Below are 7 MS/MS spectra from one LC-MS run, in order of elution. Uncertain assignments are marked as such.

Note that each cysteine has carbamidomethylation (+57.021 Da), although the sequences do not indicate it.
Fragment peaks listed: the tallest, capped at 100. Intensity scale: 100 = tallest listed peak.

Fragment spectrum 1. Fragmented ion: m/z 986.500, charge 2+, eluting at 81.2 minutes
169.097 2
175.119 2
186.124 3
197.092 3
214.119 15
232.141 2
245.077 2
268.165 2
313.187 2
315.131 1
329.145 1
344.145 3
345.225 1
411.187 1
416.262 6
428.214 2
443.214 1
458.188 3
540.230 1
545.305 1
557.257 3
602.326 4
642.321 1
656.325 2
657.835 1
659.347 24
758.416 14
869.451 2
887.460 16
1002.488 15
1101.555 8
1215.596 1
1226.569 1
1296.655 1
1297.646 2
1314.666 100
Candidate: TALWGKVNVDEVGGEALGR selected as M+1
P(correct): 0.90
Labelled peaks: 175.119 y1 +R, 232.141 y2 +G, 345.225 y3 +L, 416.262 y4 +A, 545.305 y5 +E, 602.326 y6 +G, 659.347 y7 +G, 758.416 y8 +V, 887.460 y9 +E, 1002.488 y10 +D, 1101.555 y11 +V, 1215.596 y12 +N, 1314.666 y13 +V, 657.835 y13(2+), 642.321 y7-NH3, 869.451 y9-H2O, 1296.655 y13-H2O, 1297.646 y13-NH3, 268.165 b3-H2O, 186.124 GK internal, 214.119 VN internal, 245.077 DE internal, 313.187 VNV internal, 315.131 GGEA internal, 329.145 NVD internal, 344.145 VDE internal, 428.214 VNVD internal, 443.214 VDEV internal, 458.188 NVDE internal

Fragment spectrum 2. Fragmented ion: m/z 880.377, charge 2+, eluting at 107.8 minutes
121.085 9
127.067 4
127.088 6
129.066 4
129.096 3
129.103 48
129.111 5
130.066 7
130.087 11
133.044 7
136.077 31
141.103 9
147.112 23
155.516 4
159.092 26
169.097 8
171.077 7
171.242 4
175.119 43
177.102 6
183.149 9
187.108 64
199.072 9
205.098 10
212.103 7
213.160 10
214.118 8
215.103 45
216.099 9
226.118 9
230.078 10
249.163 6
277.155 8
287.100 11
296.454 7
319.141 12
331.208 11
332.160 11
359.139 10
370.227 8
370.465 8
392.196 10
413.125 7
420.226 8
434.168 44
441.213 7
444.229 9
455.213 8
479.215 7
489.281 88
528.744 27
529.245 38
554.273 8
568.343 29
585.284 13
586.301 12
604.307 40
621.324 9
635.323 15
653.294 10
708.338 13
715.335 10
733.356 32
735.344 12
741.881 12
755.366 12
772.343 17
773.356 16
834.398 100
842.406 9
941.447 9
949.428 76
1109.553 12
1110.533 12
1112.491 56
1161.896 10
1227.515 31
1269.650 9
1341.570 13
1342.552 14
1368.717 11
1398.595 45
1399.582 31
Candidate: N(deam)VFGNDYDTEDGTGVR
P(correct): 0.90
Also possible: NVFGN(deam)DYDTEDGTGVR 0.05
These differ only in where the modification sits.
Labelled peaks, assuming the first: 175.119 y1 +R, 331.208 y3 +GV, 489.281 y5 +GT, 604.307 y6 +D, 733.356 y7 +E, 834.398 y8 +T, 949.428 y9 +D, 1112.491 y10 +Y, 1227.515 y11 +D, 1341.570 y12 +N, 1398.595 y13 +G, 215.103 b2 +N(deam)V, 586.301 y6-H2O, 715.335 y7-H2O, 187.108 a2, 177.102 FG-CO internal, 205.098 FG internal, 216.099 GTG internal, 230.078 ND internal, 287.100 GND internal, 319.141 FGN internal, 434.168 FGND internal, 136.077 imm Y

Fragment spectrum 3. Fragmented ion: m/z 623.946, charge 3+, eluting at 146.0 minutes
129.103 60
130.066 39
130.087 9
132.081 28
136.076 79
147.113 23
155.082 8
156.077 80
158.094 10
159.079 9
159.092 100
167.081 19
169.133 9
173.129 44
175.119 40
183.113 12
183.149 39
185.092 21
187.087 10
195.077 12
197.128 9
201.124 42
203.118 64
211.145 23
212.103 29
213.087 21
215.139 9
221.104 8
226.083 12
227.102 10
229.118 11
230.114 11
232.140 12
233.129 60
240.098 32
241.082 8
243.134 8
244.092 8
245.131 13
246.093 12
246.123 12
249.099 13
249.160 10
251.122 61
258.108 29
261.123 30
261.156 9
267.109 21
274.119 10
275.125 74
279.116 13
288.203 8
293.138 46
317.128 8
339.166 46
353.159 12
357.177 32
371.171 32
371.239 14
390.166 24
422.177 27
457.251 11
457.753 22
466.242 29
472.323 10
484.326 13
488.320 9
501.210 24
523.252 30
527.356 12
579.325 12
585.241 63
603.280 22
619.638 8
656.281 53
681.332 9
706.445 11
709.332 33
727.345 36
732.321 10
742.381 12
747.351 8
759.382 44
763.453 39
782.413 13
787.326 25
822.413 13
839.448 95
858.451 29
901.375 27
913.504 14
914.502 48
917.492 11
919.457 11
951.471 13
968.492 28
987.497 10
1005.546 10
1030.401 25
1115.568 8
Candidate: QEVPSWLENMAYEHH
P(correct): 0.99
Labelled peaks: 156.077 y1 +H, 293.138 y2 +H, 422.177 y3 +E, 585.241 y4 +Y, 656.281 y5 +A, 787.326 y6 +M, 901.375 y7 +N, 1030.401 y8 +E, 258.108 b2 +QE, 357.177 b3 +V, 727.345 b6 +PSW, 275.125 y2-H2O, 240.098 b2-H2O, 241.082 b2-NH3, 339.166 b3-H2O, 523.252 b5-H2O, 709.332 b6-H2O, 822.413 b7-H2O, 951.471 b8-H2O, 230.114 a2, 317.128 NMA internal, 353.159 PSW-H2O internal, 371.171 PSW internal, 501.210 AYEH internal, 136.076 imm Y, 159.092 imm W

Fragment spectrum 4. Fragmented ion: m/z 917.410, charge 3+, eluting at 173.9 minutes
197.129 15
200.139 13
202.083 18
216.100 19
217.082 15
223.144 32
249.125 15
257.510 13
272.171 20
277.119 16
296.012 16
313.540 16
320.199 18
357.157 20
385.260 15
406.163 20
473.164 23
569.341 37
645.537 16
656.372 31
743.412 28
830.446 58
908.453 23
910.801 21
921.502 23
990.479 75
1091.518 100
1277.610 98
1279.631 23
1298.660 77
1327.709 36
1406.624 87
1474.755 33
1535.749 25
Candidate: WSTDEAN(deam)TYFKEWTCSSSPSLPR
P(correct): 0.50
Also possible: WSTDEANTYFKEWTCSSSPSLPR selected as M+1 0.40
The 1 Da shift has two readings: isotope or deamidation.
Labelled peaks, assuming the first: 272.171 y2 +PR, 385.260 y3 +L, 569.341 y5 +PS, 656.372 y6 +S, 743.412 y7 +S, 830.446 y8 +S, 990.479 y9 +C, 1091.518 y10 +T, 1277.610 y11 +W, 1406.624 y12 +E, 357.157 b3-H2O, 217.082 TD internal

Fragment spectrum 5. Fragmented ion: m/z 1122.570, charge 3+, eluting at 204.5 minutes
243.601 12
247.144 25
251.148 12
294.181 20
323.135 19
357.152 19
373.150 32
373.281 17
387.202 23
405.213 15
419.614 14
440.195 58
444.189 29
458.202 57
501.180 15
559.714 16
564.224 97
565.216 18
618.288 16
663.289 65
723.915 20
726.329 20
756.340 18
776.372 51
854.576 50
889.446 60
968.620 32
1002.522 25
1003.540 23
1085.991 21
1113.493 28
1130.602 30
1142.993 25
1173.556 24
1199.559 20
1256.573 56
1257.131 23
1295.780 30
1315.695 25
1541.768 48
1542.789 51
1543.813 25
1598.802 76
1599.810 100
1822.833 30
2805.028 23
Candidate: (ac)-GVVEKNNPKKASWTWGPEGQGAILLVNCDR
P(correct): 0.90
Labelled peaks: 564.224 y4, 663.289 y5 +V, 776.372 y6 +L, 889.446 y7 +L, 1002.522 y8 +I, 1130.602 y10 +GA, 1315.695 y12 +GQ, 1541.768 y14 +PE, 1598.802 y15 +G, 1599.810 y15 M+1

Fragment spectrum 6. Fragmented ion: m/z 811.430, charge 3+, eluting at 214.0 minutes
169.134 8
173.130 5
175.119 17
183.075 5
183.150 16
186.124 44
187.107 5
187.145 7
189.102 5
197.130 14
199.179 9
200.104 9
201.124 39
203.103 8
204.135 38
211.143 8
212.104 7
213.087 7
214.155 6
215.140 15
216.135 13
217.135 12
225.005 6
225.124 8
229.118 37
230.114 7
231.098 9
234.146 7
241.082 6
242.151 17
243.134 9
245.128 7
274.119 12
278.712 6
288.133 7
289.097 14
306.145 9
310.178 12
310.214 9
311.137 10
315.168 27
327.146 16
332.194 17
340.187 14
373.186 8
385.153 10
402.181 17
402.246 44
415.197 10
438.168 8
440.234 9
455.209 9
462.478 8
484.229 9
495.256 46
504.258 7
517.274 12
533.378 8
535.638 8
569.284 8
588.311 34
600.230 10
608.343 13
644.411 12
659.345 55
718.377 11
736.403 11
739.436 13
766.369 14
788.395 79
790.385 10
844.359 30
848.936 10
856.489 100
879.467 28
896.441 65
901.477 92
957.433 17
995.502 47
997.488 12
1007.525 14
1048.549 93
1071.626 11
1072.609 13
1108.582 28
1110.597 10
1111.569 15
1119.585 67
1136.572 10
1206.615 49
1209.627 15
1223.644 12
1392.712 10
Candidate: VARM(ox)IPKVEWSAFLEAADNLR
P(correct): 0.99
Labelled peaks: 175.119 y1 +R, 402.246 y3 +NL, 517.274 y4 +D, 588.311 y5 +A, 659.345 y6 +A, 788.395 y7 +E, 901.477 y8 +L, 1048.549 y9 +F, 1119.585 y10 +A, 1206.615 y11 +S, 1392.712 y12 +W, 229.118 b4-NH3(2+), 1007.525 b18-NH3(2+), 288.133 SAF-H2O internal, 306.145 SAF internal, 415.197 VEW internal

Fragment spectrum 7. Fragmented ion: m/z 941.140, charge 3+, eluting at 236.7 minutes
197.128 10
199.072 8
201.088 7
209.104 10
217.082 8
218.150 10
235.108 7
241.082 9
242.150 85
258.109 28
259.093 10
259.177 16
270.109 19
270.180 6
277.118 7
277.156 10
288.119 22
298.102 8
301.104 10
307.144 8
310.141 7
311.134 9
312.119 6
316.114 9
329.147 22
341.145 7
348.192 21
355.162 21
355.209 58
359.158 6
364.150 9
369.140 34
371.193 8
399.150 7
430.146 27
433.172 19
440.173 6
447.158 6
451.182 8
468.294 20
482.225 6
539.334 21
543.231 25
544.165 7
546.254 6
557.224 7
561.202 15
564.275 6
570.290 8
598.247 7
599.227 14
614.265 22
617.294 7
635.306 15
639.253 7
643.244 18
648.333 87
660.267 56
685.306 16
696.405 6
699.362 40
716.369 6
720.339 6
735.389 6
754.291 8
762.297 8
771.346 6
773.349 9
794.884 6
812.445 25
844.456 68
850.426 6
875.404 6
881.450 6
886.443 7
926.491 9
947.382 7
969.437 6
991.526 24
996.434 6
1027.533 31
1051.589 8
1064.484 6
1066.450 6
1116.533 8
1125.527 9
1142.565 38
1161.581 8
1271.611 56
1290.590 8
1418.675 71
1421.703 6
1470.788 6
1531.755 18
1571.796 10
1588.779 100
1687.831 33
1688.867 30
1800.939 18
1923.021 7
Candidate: GALQEASEAYLVGLFEDTNLCAIHAK selected as M+1
P(correct): 0.90
Labelled peaks: 218.150 y2 +AK, 355.209 y3 +H, 468.294 y4 +I, 539.334 y5 +A, 699.362 y6 +C, 812.445 y7 +L, 926.491 y8 +N, 1027.533 y9 +T, 1142.565 y10 +D, 1271.611 y11 +E, 1418.675 y12 +F, 1531.755 y13 +L, 1588.779 y14 +G, 794.884 y14(2+), 1687.831 y15 +V, 1800.939 y16 +L, 1161.581 y21(2+), 242.150 b3 +GAL, 570.290 b6 +QEA, 1125.527 y10-NH3, 482.225 b5-NH3, 1116.533 b11-NH3, 270.109 EAS-H2O internal, 270.180 LVG internal, 288.119 EAS internal, 311.134 QEA-H2O internal, 329.147 QEA internal, 348.192 AYL internal, 359.158 ASEA internal, 364.150 EAY internal, 371.193 LQE internal, 451.182 SEAY internal

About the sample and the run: Sample species: Homo sapiens. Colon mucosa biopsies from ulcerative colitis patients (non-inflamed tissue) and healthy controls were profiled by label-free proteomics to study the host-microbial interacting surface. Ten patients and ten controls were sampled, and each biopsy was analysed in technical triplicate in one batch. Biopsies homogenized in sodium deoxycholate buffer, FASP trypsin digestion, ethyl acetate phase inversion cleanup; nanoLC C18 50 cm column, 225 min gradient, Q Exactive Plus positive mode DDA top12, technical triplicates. The sample: material: colon mucosa biopsy (sigmoid); clinical group: healthy control; method: nanoLC C18, Q Exactive Plus, positive DDA, label-free. Fragmented by HCD.